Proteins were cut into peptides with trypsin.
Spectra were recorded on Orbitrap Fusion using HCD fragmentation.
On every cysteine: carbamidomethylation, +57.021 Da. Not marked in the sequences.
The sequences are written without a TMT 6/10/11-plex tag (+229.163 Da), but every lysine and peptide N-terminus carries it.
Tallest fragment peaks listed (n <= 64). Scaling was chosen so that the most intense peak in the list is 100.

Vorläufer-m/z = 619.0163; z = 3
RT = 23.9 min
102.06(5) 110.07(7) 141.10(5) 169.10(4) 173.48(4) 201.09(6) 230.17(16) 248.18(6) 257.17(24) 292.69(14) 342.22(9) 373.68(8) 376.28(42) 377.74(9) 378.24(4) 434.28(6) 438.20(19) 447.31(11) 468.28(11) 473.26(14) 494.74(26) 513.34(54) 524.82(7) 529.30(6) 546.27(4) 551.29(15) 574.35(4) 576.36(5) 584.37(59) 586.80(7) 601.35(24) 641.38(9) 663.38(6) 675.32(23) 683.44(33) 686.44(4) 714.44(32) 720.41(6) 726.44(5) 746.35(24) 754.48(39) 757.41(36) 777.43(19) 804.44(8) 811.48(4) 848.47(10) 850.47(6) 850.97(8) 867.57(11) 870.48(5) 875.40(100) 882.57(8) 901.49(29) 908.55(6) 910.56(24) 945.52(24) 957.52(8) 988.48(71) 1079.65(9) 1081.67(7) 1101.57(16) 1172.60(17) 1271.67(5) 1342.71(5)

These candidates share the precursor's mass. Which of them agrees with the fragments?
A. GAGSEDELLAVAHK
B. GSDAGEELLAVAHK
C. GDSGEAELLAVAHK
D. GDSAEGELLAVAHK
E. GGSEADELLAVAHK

C, i.e. GDSGEAELLAVAHK.

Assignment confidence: 0.99
Annotation: 875.40: b7; 988.48: b8; 584.37: y3; 513.34: y2; 376.28: y1; 754.48: y5; 683.44: y4; 257.17: y2++; 746.35: b6; 675.32: b5; 1172.60: b10; 230.17: whole tag; 1101.57: b9; 292.69: y3++; 867.57: y6; 377.74: y5++; 342.22: y4++; 110.07: imm. H; 434.28: y6++; 201.09: internal-EA; 1271.67: b11; 102.06: imm. E; 1342.71: b12; 546.27: b4
Looks chimeric with: GGQGLDISPYNGVVPR (3+), giving 529.30: b4; 641.38: y6; 757.41: b6; 804.44: y7; 901.49: y8; 957.52: b8